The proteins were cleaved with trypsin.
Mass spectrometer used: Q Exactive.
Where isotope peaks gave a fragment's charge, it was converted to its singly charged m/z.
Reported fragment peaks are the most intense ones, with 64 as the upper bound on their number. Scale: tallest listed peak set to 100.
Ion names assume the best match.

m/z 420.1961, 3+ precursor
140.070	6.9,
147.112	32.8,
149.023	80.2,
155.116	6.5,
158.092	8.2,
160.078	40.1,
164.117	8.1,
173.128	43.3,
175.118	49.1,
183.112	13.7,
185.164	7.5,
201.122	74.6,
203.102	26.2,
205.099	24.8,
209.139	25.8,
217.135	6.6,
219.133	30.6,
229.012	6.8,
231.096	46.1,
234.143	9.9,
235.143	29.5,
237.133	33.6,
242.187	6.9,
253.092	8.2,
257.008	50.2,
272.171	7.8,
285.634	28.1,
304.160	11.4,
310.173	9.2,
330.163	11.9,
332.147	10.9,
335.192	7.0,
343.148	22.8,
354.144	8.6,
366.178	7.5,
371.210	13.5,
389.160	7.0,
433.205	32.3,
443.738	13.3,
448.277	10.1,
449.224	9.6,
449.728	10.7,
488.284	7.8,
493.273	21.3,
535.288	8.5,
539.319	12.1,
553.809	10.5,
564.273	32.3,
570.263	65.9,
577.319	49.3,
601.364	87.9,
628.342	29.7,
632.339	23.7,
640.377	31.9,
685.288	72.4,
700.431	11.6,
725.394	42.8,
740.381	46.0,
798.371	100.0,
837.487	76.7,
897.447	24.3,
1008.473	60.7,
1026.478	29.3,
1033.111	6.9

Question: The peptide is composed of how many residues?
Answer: Peptide length = 10 residues.

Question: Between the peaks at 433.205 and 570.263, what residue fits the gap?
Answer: The gap equals 137.058 and corresponds to histidine (H), which has a residue mass of 137.059.

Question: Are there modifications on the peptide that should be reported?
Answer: No reportable modification.

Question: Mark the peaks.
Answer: [(175.118, "y1"), (304.160, "y2"), (433.205, "y3"), (570.263, "y4"), (285.634, "y4++"), (685.288, "y5"), (343.148, "y5++"), (798.371, "y6"), (897.447, "y7"), (449.224, "y7++"), (1026.478, "y8"), (564.273, "y9++"), (158.092, "y1-NH3"), (1008.473, "y8-H2O"), (205.099, "a2"), (330.163, "int(TEV)"), (366.178, "int(LDH)"), (449.728, "y7++ iso1")]

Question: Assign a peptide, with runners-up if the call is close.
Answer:
* MTEVLDHEER: very high, 99%

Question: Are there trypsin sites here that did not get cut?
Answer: None.

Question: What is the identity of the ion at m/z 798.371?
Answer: What appears at m/z 798.371 is y6, namely the last 6 residues (LDHEER), charge 1+.

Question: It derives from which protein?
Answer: Tuftelin-interacting protein 11 (TFIP11, Q9UBB9), residues 359 to 368.

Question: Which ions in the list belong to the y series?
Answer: y1, y2, y3, y4, y5, y6, y7, y8 and y9.